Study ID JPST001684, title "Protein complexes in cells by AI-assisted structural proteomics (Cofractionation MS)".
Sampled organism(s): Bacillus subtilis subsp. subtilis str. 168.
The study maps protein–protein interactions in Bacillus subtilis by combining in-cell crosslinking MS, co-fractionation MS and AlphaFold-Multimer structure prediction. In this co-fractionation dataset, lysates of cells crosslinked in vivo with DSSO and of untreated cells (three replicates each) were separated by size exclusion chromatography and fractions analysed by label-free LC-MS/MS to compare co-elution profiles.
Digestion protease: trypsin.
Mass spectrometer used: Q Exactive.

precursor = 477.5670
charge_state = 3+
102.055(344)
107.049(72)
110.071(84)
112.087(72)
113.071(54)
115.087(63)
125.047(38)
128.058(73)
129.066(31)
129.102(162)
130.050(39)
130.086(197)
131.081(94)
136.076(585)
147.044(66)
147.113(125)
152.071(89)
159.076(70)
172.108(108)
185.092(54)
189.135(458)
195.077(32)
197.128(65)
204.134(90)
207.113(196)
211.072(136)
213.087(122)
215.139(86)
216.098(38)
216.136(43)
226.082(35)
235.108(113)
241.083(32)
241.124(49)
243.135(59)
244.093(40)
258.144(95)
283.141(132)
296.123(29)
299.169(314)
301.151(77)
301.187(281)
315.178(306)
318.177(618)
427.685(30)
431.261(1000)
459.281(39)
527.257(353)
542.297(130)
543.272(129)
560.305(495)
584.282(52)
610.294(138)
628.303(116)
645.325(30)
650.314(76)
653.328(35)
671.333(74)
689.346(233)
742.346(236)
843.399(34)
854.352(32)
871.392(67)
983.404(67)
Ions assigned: 189.14 y1, 318.18 y2, 431.26 y3, 216.14 y3²⁺, 560.31 y4, 689.35 y5, 159.08 b2, 315.18 b3, 527.26 b5, 628.30 b6, 742.35 b7, 871.39 b8, 172.11 y1-NH3, 301.15 y2-NH3, 542.30 y4-H2O, 543.27 y4-NH3, 671.33 y5-H2O, 610.29 b6-H2O, 427.69 b8-NH3²⁺, 983.40 b9-NH3, 131.08 a2, 843.40 a8, 185.09 internal PD-CO, 213.09 internal PD, 215.14 internal EI-CO, 216.10 internal TN, 226.08 internal NE-H2O, 243.14 internal EI, 244.09 internal NE, 102.06 immonium E, 112.09 immonium R-NH3
Leading candidate: GTRPDTNEEIER[+14.0157] (confidence 0.90)
Precursor error: -0.4 ppm
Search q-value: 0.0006
Neutral mass: 1429.679 Da
Order not shown by the fragments: G1-T2, P4-D5